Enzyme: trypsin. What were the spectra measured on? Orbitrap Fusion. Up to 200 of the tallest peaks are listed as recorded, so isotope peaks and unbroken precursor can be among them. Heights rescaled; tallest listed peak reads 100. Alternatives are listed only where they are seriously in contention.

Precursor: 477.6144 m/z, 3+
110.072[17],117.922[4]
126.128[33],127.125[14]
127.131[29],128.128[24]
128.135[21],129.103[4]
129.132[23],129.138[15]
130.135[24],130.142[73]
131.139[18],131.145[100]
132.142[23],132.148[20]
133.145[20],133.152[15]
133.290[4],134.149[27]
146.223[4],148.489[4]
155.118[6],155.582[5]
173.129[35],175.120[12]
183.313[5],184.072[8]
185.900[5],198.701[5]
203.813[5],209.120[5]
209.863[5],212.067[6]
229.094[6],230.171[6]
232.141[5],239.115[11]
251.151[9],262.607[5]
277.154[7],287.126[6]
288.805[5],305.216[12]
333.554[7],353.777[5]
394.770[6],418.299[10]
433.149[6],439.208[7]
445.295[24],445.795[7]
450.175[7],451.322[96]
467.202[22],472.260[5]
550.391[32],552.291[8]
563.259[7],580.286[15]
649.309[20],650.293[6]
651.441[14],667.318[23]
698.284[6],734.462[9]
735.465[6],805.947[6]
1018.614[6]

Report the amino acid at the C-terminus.
The residue is lysine (K).

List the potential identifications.
NNTHLSITVK(+304.21) (99%)

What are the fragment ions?
451.322 y1
550.391 y2
651.441 y3
229.094 b2
467.202 b4
580.286 b5
667.318 b6
212.067 b2-NH3
450.175 b4-NH3
563.259 b5-NH3
649.309 b6-H2O
650.293 b6-NH3
439.208 a4
552.291 a5
239.115 int. TH
251.151 int. HL
110.072 immonium H
305.216 whole tag
126.128 reporter
127.125 reporter
127.131 reporter
128.128 reporter
128.135 reporter
129.132 reporter
129.138 reporter
130.135 reporter
130.142 reporter
131.139 reporter
131.145 reporter
132.142 reporter
132.148 reporter
133.145 reporter
133.152 reporter
134.149 reporter

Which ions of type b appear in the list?
b2, b4, b5 and b6.